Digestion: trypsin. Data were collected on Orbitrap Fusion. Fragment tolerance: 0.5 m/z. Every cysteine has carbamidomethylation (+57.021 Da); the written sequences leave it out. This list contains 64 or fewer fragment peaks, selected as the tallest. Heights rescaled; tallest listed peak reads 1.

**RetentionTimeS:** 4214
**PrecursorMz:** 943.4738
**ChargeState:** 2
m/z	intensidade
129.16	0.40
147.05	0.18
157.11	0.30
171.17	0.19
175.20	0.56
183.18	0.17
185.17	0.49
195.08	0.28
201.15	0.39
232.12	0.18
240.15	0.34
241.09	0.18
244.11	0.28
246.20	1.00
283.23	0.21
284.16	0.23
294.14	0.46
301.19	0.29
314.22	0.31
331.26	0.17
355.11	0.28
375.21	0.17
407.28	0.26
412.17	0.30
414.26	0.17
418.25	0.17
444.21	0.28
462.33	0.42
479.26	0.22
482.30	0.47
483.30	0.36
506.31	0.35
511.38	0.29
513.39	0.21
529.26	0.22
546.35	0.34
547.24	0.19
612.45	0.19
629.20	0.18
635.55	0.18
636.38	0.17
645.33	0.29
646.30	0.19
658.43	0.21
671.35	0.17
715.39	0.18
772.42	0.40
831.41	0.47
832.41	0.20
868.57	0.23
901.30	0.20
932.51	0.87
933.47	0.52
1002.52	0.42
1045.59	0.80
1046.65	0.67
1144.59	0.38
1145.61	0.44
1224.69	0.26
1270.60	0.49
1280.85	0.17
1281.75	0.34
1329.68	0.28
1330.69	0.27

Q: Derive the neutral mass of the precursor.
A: Mass (neutral) 1884.933 Da, computed as (m/z − 1.00728) × 2.

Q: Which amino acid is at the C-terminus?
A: R, that is, arginine.

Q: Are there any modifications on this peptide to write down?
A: No, there is none to report.

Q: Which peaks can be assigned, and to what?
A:
mz,ion
157.11,a2 or y1-H2O
175.20,y1
185.17,b2
246.20,y2
314.22,b3
414.26,a4
418.25,y4
529.26,a5 or y5-NH3
546.35,y5
645.33,y6
831.41,y7
832.41,y7 iso1
932.51,y8
933.47,y8 iso1
1045.59,y9
1046.65,y9 iso1
1144.59,y10
1224.69,b11-NH3
1329.68,y12
1330.69,y12 iso1

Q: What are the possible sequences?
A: IAEQDGQVITWVQGDAR
Certainty: very high

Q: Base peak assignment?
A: For m/z 246.20, the assignment is y2: the last 2 residues (AR), charge 1+.

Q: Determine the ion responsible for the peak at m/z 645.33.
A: It is y6 at m/z 645.33: the last 6 residues (VQGDAR), charge 1+.

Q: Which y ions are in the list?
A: y1, y2, y4, y5, y6, y7, y8, y9, y10 and y12.